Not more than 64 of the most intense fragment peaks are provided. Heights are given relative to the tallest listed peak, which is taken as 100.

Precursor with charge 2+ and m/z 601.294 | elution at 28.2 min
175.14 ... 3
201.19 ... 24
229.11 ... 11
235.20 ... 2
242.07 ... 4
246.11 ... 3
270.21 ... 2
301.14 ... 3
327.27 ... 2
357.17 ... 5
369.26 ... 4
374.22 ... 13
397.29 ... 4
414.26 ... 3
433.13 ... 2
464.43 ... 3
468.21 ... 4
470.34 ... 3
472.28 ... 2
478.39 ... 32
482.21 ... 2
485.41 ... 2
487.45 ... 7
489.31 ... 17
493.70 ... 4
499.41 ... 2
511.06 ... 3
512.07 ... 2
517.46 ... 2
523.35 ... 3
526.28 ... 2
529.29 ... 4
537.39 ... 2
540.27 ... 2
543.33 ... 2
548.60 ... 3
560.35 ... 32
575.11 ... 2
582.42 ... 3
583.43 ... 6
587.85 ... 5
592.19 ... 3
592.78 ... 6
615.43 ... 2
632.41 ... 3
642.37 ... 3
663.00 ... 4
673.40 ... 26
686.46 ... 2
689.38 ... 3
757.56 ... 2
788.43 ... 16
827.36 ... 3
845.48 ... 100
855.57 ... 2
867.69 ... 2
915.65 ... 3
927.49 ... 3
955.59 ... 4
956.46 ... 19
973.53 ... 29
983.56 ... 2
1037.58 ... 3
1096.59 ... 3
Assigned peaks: y8+ (845.48), y5+ (560.35), y9-H2O++ (478.39), y9+ (973.53), y6+ (673.40), a2+ (201.19), y9-NH3+ (956.46), y4+ (489.31), y7+ (788.43), y3+ (374.22), b2+ (229.11), y9-H2O+ (955.59), b5+ (529.29), b4-NH3+ (397.29), y8-H2O+ (827.36), y1+ (175.14), b6+ (642.37), b4+ (414.26), y4-NH3+ (472.28), y5-NH3+ (543.33)
Sequence: DLQGDLADAQR
Match probability: 99%
Modifications: none
Formula: C48H80N16O20
Monoisotopic mass: 1200.5735 Da
Share of listed intensity explained: 72%
Backbone bonds with an ion: 8 of 10

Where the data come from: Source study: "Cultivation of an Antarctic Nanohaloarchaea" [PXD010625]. The sample: run type: fraction series; organism: Candidatus Nanohaloarchaeum antarcticus with Halorubrum lacusprofundi (enrichment co-culture); material: cells (whole cell protein extract); extract: SDS-PAGE gel slice, in-gel trypsin digest; fraction: gel slice 175-315 kDa. Enzyme used for proteolysis: trypsin. Acquisition was done on Orbitrap Fusion Lumos. Fragment tolerance: 0.5 m/z.